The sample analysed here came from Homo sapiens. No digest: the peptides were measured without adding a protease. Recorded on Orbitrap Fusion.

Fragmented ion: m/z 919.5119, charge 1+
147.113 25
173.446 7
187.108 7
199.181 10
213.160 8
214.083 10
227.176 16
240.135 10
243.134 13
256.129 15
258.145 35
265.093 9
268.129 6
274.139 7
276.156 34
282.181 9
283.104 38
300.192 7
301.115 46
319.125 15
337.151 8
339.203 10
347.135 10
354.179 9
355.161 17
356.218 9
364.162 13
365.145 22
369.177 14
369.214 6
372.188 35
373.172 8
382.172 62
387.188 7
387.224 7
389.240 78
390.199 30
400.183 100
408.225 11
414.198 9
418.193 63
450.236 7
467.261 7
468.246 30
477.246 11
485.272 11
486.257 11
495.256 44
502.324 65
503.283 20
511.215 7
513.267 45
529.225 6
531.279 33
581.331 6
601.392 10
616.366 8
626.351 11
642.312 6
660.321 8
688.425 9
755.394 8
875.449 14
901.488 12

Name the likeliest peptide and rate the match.
GSSSVILEK [secure]

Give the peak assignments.
m/z 147.113: y1
m/z 187.108: internal SV
m/z 199.181: internal IL-28
m/z 213.160: internal VI
m/z 227.176: internal IL
m/z 243.134: internal LE
m/z 256.129: internal SSV-18
m/z 258.145: y2-18
m/z 274.139: internal SSV
m/z 276.156: y2
m/z 282.181: internal SVI-18
m/z 300.192: internal SVI
m/z 301.115: b4-18
m/z 319.125: b4
m/z 356.218: internal ILE
m/z 387.224: internal SSVI
m/z 389.240: y3
m/z 390.199: a5
m/z 400.183: b5-18
m/z 418.193: b5
m/z 502.324: y4
m/z 503.283: a6
m/z 513.267: b6-18
m/z 531.279: b6
m/z 601.392: y5
m/z 626.351: b7-18
m/z 688.425: y6
m/z 755.394: b8-18

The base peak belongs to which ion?
The peak at m/z 400.183 is b5-18: the first 5 residues (GSSSV), charge 1+ after loss of water.